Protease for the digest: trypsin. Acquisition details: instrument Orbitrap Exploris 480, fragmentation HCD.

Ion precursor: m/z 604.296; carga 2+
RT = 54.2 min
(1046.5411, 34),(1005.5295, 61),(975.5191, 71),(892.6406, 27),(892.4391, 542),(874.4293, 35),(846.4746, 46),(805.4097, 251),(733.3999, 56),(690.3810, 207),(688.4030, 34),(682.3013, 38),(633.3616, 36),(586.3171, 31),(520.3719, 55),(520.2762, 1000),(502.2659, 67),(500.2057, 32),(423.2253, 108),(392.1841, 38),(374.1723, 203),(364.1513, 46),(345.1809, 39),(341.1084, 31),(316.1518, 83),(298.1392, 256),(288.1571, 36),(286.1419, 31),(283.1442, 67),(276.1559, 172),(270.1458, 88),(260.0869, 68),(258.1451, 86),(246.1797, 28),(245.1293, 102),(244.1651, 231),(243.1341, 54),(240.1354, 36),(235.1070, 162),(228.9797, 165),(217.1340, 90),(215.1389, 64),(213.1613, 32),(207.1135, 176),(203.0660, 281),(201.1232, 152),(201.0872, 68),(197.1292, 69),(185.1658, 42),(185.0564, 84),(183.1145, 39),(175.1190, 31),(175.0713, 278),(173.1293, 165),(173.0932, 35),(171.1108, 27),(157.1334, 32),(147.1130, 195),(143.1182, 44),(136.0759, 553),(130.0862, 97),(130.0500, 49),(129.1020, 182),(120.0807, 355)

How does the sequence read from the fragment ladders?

The 2+ precursor at m/z 604.296 corresponds to a neutral mass of 1206.577 Da.

Reading from the C-terminal end, the y series starts at water plus a proton (19.018):
y1 147.1130: +128.0952 = K
y2 276.1559: +129.0429 = E
y3 423.2253: +147.0694 = F
y4 520.2762: +97.0509 = P
y5 633.3616: +113.0854 = L/I
y6 690.3810: +57.0194 = G
y7 805.4097: +115.0287 = D
y8 892.4391: +87.0294 = S
y9 1005.5295: +113.0904 = L/I
MH+ - last y ion: 202.06 = a gap that fits D + S (order open)

b series from the N-terminal end, starting value H+ (1.007):
b2 203.0660: +202.0587 = a gap that fits A + M, or D + S (order open)
b3 316.1518: +113.0858 = L/I

These singly charged ions give only part of the sequence: [202.0587]LSDGLPFEK. Any L could be I.

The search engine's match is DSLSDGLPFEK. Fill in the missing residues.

- DS: calculated 202.059, observed 202.0587
Calculated mass 1206.577 Da; observed 1206.577 Da.

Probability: 99%
Annotation: 120.0807: imm(F), 129.1020: y1-H2O, 130.0862: y1-NH3, 147.1130: y1, 173.1293: int(SL-CO), 175.0713: a2, 183.1145: int(SL-H2O), 185.0564: b2-H2O, 201.1232: int(SL), 203.0660: b2, 217.1340: int(PF-CO), 245.1293: int(PF), 258.1451: y2-H2O, 260.0869: int(SDG), 276.1559: y2, 286.1419: int(DGL), 288.1571: a3, 298.1392: b3-H2O, 316.1518: b3, 374.1723: int(PFE), 423.2253: y3, 500.2057: b5-H2O, 502.2659: y4-H2O, 520.2762: y4, 633.3616: y5, 690.3810: y6, 805.4097: y7, 874.4293: y8-H2O, 892.4391: y8, 1005.5295: y9